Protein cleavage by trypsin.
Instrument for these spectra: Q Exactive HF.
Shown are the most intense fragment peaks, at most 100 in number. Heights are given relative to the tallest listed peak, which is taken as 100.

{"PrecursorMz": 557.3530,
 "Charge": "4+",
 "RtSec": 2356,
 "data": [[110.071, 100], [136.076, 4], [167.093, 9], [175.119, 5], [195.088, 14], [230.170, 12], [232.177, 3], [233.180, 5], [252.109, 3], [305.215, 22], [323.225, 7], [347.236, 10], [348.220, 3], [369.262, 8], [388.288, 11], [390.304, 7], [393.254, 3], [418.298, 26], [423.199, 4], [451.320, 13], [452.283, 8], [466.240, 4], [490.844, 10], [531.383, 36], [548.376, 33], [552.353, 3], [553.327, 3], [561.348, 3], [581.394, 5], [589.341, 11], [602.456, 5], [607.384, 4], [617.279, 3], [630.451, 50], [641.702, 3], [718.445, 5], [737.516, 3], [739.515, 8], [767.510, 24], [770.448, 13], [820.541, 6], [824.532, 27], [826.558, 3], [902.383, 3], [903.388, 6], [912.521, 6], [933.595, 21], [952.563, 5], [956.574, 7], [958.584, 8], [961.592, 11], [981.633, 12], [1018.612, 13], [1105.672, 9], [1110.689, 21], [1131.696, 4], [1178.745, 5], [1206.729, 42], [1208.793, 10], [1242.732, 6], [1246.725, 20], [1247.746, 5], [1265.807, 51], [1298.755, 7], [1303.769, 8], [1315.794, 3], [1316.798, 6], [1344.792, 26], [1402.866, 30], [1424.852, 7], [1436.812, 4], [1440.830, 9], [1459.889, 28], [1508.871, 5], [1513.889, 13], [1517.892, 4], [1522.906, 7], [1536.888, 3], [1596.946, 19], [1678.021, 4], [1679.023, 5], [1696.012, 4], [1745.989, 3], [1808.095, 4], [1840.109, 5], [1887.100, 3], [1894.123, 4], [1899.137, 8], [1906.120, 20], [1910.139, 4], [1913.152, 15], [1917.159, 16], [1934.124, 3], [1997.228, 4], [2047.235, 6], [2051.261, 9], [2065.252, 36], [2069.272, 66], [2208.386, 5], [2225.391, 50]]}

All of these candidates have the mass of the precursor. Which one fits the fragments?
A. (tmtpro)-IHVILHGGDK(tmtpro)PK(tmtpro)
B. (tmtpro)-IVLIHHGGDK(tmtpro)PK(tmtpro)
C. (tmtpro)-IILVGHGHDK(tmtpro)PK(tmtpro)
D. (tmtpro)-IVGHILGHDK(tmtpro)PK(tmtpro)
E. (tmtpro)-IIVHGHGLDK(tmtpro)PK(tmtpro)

Option E, (tmtpro)-IIVHGHGLDK(tmtpro)PK(tmtpro). The number of matched b and y ions is 9 for A, 9 for B, 9 for C, 9 for D and 19 for E.

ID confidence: very strong, 99%
Fragment annotation: 451.320 -> y1, 548.376 -> y2, 490.844 -> y3(2+), 1208.793 -> y5, 1265.807 -> y6, 1402.866 -> y7, 1459.889 -> y8, 1596.946 -> y9, 1696.012 -> y10, 418.298 -> b1, 531.383 -> b2, 630.451 -> b3, 767.510 -> b4, 824.532 -> b5, 961.592 -> b6, 1018.612 -> b7, 1131.696 -> b8, 1246.725 -> b9, 1679.023 -> b10, 390.304 -> a1, 602.456 -> a3, 739.515 -> a4, 933.595 -> a6, 167.093 -> int(HG-CO), 195.088 -> int(HG), 252.109 -> int(GHG), 423.199 -> int(HGLD), 718.445 -> int(GLDK(tmtpro)), 110.071 -> imm(H), 305.215 -> tag ion